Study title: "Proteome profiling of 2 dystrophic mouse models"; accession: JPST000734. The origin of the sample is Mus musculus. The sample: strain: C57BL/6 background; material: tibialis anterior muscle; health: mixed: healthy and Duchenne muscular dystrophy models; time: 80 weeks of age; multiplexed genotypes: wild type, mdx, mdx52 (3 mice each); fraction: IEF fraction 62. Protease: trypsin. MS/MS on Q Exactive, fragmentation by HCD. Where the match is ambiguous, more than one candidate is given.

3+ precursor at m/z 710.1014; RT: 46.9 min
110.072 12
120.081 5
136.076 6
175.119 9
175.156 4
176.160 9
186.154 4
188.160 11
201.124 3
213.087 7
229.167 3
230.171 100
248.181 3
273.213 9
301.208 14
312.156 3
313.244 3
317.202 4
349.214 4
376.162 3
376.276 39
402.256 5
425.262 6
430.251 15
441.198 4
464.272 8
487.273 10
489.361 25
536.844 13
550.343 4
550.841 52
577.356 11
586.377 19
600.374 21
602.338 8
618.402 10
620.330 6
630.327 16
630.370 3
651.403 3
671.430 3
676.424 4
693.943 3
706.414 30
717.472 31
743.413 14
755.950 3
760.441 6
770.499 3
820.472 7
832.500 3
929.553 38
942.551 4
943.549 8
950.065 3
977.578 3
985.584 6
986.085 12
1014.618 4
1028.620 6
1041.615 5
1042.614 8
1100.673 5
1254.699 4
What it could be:
1) [TMT6plex]-AEGE[Methyl]IK[TMT6plex]VPDVELK[TMT6plex] | fairly confident, 90%
PTMs: a TMT 6/10/11-plex tag on the N-terminus, methylation on E4, a TMT 6/10/11-plex tag on K6 and a TMT 6/10/11-plex tag on K13; Formula: C88[13C]12H169N18[15N]3O28; Calculated monoisotopic mass: 2127.2760 Da; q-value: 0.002; Species: Mus musculus
Annotation: 213.087 (PD internal), 230.171 (tag ion), 273.213 (a1), 301.208 (b1), 312.156 (VPD internal), 376.276 (y1), 402.256 (a2), 430.251 (b2), 441.198 (PDVE internal), 487.273 (b3), 489.361 (y2), 550.841 (b6^2), 600.374 (b7^2), 602.338 (a4), 618.402 (y3), 630.327 (b4), 671.430 (GE[Methyl]IK[TMT6plex] internal), 706.414 (b9^2), 717.472 (y4), 743.413 (b5), 755.950 (b10^2), 820.472 (b11^2), 832.500 (y5), 929.553 (y6), 1028.620 (y7), 1100.673 (b6)